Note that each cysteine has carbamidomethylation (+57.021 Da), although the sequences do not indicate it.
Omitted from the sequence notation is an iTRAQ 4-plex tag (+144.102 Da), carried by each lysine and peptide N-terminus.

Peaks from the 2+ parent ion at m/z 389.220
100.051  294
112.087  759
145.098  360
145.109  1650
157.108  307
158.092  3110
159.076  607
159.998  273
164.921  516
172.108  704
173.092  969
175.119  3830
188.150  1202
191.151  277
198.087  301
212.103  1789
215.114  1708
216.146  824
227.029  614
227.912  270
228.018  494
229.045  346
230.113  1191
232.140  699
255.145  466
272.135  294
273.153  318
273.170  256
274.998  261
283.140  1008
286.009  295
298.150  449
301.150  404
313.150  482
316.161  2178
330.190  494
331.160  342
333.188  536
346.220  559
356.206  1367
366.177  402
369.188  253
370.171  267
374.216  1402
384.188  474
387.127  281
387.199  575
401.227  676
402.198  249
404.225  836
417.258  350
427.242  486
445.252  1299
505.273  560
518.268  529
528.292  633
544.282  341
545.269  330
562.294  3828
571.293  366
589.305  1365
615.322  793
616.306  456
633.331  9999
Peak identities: 175.119 (y1+), 232.140 (y2+), 333.188 (y3+), 404.225 (y4+), 505.273 (y5+), 562.294 (y6+), 216.146 (b1+), 273.170 (b2+), 374.216 (b3+), 445.252 (b4+), 157.108 (y1-H2O+), 158.092 (y1-NH3+), 215.114 (y2-NH3+), 316.161 (y3-NH3+), 387.199 (y4-NH3+), 544.282 (y6-H2O+), 545.269 (y6-NH3+), 356.206 (b3-H2O+), 427.242 (b4-H2O+), 528.292 (b5-H2O+), 188.150 (a1+), 346.220 (a3+), 417.258 (a4+), 145.098 (int(TA-CO)), 159.076 (int(GT)), 173.092 (int(TA)), 212.103 (int(GTA-H2O)), 230.113 (int(GTA)), 331.160 (int(GTAT)), 112.087 (immonium R-NH3), 145.109 (whole tag)
Top candidate: AGTATGR [99%]
PTMs: only the fixed ones | Calculated monoisotopic mass: 776.4263 Da | Bonds covered: 6 of 6 | Protein match: ATP synthase F(1) complex catalytic subunit beta, mitochondrial (Atp5f1b, P56480) | Protein positions: 56-62 | Measured neutral mass: 776.425 Da

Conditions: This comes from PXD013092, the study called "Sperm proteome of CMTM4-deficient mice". Species sampled: Mus musculus. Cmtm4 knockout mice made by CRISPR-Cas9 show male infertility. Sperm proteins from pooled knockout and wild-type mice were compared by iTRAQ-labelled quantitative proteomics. Sample conditions: material: sperm; itraq mix: Cmtm4 knockout and wild type. Digestion enzyme: trypsin. The mass spectrometer used for acquisition was Q Exactive.